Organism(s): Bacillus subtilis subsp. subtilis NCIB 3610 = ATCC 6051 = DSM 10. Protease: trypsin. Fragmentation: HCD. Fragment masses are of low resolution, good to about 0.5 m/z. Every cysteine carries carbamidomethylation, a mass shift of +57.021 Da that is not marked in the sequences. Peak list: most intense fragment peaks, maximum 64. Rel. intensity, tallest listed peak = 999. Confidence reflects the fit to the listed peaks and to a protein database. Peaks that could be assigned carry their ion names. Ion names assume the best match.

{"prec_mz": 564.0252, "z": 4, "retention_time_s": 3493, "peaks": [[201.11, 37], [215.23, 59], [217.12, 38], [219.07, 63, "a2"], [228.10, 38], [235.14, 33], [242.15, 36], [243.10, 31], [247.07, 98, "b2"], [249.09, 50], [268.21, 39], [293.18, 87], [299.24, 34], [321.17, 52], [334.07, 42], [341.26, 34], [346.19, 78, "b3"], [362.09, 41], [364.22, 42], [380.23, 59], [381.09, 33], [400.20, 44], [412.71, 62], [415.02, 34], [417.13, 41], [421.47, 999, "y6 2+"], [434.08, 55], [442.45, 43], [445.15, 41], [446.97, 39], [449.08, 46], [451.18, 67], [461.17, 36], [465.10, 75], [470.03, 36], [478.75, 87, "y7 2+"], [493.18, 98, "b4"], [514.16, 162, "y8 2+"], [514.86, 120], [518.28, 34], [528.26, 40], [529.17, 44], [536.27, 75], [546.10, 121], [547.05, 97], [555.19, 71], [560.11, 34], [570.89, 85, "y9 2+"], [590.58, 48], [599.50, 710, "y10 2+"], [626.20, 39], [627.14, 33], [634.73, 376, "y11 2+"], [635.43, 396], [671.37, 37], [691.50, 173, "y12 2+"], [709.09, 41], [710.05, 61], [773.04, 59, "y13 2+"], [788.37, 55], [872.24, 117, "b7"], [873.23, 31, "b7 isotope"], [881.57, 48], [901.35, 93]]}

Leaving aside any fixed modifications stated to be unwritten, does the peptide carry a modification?
No modification to report.

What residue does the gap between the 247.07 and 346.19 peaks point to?
The step is 99.12; valine (V) has residue mass 99.07 and matches it.

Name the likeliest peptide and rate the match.
MDVFSEYLAGIADPFHRER
Est. probability: 99%
Close rivals: -

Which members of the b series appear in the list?
b2, b3, b4 and b7.

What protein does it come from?
Intracellular iron chaperone frataxin (fra, Q797E6), residues 1 to 19.

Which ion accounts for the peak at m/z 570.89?
m/z 570.89: y9 2+, the last 9 residues (IADPFHRER), charge 2+.